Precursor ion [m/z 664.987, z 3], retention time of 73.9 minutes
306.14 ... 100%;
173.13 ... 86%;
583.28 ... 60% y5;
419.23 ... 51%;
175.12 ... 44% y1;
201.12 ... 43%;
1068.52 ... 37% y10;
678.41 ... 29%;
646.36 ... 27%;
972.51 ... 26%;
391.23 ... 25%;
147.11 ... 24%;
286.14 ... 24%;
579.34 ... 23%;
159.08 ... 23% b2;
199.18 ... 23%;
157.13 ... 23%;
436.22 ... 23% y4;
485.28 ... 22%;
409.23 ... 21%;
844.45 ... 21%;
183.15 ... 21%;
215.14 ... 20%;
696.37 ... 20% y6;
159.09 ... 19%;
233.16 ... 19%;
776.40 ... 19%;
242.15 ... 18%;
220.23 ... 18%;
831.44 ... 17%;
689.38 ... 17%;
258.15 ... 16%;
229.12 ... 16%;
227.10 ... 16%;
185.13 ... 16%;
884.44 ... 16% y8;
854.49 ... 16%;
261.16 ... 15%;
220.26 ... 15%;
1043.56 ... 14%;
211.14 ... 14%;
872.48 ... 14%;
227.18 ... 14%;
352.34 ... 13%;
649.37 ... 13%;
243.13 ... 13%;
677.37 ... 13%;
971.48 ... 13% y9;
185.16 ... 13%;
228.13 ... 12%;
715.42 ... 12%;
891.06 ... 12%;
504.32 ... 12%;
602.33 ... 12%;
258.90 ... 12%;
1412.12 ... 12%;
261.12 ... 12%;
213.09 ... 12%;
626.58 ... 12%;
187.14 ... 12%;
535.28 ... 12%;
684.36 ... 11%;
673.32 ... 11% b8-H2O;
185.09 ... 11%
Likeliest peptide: SASSASSLFSPSSTLFSSSR
Conf.: 0.90
Formula: C84H133N23O33
Backbone bonds with an ion: 8 of 19
From protein: Pumilio homolog 1 (PUM1, Q14671)
Residues whose order the peaks leave open: S1-A2, S3-S10, S13-T14

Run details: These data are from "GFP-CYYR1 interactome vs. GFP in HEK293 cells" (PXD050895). The biological material was derived from Homo sapiens. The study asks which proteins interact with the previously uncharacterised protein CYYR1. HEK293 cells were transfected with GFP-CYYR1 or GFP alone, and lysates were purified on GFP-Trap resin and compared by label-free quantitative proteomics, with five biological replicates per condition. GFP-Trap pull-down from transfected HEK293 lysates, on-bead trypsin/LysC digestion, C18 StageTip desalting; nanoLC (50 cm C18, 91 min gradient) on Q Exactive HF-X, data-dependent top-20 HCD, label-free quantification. Experimental condition: strain: HEK293; material: cell lysate; extract: GFP-Trap affinity pull-down. Enzymatic digestion was performed using trypsin. The instrument in this experiment was Q Exactive HF-X; ions were fragmented by HCD.